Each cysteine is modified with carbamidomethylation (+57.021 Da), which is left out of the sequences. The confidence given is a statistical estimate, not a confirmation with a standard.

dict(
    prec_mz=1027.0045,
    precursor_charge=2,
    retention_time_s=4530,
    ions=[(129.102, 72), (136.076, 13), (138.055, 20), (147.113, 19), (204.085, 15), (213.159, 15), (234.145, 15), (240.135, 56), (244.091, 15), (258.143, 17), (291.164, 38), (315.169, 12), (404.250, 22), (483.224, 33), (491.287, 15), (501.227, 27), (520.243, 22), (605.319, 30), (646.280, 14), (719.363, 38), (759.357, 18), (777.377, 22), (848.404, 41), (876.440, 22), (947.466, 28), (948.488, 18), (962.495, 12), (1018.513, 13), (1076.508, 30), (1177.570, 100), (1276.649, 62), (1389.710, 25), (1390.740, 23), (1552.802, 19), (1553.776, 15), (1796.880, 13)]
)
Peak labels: 147.11 -> y1; 234.15 -> y2; 291.16 -> y3; 404.25 -> y4; 491.29 -> y5; 605.32 -> y7; 719.36 -> y8; 848.40 -> y9; 947.47 -> y10; 1076.51 -> y11; 1177.57 -> y12; 1276.65 -> y13; 1389.71 -> y14; 1552.80 -> y15; 962.50 -> y19++; 258.14 -> b2; 315.17 -> b3; 501.23 -> b5; 777.38 -> b7; 876.44 -> b8; 129.10 -> y1-H2O; 240.14 -> b2-H2O; 483.22 -> b5-H2O; 646.28 -> b6-H2O; 759.36 -> b7-H2O; 1018.51 -> p-NH3++; 213.16 -> int. LV; 244.09 -> int. EN; 136.08 -> immonium Y
Candidate peptides:
* EKGADYLVTEVENGGSLGSK, probability 99%
Modified residues: none; Chemical formula: C87H141N23O34; Precursor mass error: -3.3 ppm; Matched intensity: 87%; Backbone bonds with an ion: 17 of 19; Precursor neutral mass: 2051.994 Da; Residues whose order the peaks leave open: A4-D5

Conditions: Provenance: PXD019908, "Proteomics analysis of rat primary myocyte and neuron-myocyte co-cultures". The analysed material came from Rattus norvegicus. Protease for the digest: trypsin. The spectra were recorded on Q Exactive.